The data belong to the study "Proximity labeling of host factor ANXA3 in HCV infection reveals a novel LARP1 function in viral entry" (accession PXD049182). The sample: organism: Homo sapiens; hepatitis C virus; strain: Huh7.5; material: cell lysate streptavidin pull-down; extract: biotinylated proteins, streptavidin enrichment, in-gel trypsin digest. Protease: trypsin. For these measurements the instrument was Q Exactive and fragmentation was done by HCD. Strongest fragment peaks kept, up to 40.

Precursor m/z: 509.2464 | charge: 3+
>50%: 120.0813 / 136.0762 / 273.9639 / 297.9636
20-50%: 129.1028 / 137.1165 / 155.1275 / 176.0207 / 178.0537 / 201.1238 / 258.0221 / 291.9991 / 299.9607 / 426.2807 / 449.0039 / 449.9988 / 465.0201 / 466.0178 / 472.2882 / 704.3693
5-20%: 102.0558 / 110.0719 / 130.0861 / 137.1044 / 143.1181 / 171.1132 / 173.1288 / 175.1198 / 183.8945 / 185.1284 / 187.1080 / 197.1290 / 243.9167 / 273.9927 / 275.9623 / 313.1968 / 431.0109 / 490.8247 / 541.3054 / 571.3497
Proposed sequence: TTEM[Oxidation]ETIYDLGTK[Label:13C(6)15N(2)], probability 85%
Modifications: oxidation on M4 and a heavy SILAC label on K13; Formula: C58[13C]6H104N12[15N]2O26S; Precursor mass error: +4.2 ppm; Backbone bonds with an ion: 5 of 12; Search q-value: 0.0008; Protein match: RuvB-like 2 (RUVBL2, Q9Y230); Location: 165-177
Fragment assignments: 155.1275 = y1; 313.1968 = y3; 426.2807 = y4; 541.3054 = y5; 704.3693 = y6; 137.1165 = y1-H2O; 102.0558 = Imm-E; 136.0762 = Imm-Y